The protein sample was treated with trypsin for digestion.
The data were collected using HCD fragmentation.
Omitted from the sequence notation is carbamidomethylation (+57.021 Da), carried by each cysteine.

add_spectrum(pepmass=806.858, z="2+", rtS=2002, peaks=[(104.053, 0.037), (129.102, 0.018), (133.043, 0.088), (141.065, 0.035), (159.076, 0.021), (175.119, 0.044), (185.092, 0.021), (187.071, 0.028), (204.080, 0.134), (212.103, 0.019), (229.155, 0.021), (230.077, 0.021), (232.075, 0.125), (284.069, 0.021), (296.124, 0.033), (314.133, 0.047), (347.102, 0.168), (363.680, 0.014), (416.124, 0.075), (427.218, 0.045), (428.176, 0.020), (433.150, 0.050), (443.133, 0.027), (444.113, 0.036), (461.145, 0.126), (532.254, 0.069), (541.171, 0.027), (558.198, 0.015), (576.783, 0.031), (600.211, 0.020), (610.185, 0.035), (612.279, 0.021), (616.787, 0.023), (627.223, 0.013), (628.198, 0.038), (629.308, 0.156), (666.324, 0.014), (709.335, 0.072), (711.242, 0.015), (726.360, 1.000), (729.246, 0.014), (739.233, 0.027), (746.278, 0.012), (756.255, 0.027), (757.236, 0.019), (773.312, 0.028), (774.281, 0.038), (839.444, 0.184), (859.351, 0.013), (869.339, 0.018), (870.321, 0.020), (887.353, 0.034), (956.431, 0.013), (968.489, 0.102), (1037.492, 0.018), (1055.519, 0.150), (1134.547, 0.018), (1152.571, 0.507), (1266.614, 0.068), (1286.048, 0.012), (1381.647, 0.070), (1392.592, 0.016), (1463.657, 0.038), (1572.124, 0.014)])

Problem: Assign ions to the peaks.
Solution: 175.119 -> y1 +R; 532.254 -> y4 +PME; 629.308 -> y5 +P; 726.360 -> y6 +P; 839.444 -> y7 +L; 968.489 -> y8 +E; 1055.519 -> y9 +S; 1152.571 -> y10 +P; 1266.614 -> y11 +N; 1381.647 -> y12 +D; 232.075 -> b2 +CA; 347.102 -> b3 +D; 461.145 -> b4 +N; 558.198 -> b5 +P; 887.353 -> b8 +SEL; 612.279 -> y5-NH3; 709.335 -> y6-NH3; 443.133 -> b4-H2O; 444.113 -> b4-NH3; 541.171 -> b5-NH3; 627.223 -> b6-H2O; 628.198 -> b6-NH3; 756.255 -> b7-H2O; 869.339 -> b8-H2O; 133.043 -> a1; 204.080 -> a2; 433.150 -> a4; 159.076 -> AD-CO internal; 185.092 -> PS internal; 187.071 -> AD internal; 212.103 -> NP internal; 230.077 -> DN internal; 296.124 -> PSE-H2O internal; 314.133 -> PSE internal; 427.218 -> PSEL internal; 428.176 -> NPSE internal; 104.053 -> M immonium

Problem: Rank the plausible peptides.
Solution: {"CADNPSELPPPMER": 0.99}